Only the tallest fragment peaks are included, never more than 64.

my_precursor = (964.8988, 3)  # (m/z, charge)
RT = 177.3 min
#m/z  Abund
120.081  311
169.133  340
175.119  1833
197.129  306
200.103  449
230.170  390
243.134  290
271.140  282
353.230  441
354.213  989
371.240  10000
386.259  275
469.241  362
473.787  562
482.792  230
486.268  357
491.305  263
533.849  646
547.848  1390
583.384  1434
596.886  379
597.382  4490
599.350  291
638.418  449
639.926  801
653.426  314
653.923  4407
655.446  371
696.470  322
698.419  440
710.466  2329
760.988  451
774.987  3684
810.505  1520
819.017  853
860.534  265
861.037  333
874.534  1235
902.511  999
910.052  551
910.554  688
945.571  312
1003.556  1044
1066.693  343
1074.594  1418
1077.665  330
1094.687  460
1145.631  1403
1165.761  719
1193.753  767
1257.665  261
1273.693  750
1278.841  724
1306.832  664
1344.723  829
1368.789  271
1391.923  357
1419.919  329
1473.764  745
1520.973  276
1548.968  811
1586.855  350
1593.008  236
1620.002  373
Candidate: [TMT6plex]-GVLRPGTALVLLEAQAATGFVIDPVR
Confidence in the match: 0.99
Close rivals: none found
Modified residues: a TMT 6/10/11-plex tag on the N-terminus | Formula: C129[13C]4H223N34[15N]O36 | Theoretical neutral mass: 2891.6800 Da | Cleavages seen: 18 of 25 | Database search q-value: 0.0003 | Protein: Epiplakin (EPPK1, P58107) | Organism: Homo sapiens | Neutral mass: 2891.675 Da | Residues whose order the peaks leave open: G1-V2, L3-R4, P5-A8, G19-F20, P24-V25
Ions assigned:
371.240: y3+
597.382: b10++
653.923: b11++
774.987: b13++
710.466: b12++
175.119: y1+
810.505: b14++
1074.594: y10+
1145.631: y11+
547.848: b9++
874.534: b15++
1003.556: y9+
902.511: y8+
354.213: y3-NH3+
1344.723: y13+
1548.968: b13+
1193.753: b10+
1273.693: y12+
1473.764: y14+
1278.841: a11+
1165.761: a10+
910.554: b16++ M+1
1306.832: b11+
910.052: b16++
1094.687: b9+
638.418: b4-NH3+
200.103: AQ internal
353.230: y3-H2O+
698.419: y6+
230.170: cleaved tag
1620.002: b14+
655.446: b4+
469.241: y4-NH3+
486.268: y4+
1391.923: a12+
1586.855: y15+
1066.693: a9+
169.133: PV-CO internal
1077.665: b9-NH3+
1419.919: b12+
945.571: b17++
120.081: Imm-F
197.129: PV internal
599.350: y5+
243.134: LE internal
271.140: AQA internal
1520.973: a13+
386.259: b2+
491.305: b8++
482.792: b8-NH3++

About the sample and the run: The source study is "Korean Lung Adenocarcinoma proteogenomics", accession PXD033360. This sample is of Homo sapiens origin. The proteins had been digested by trypsin. The measurements used Q Exactive as the mass spectrometer and HCD for fragmentation.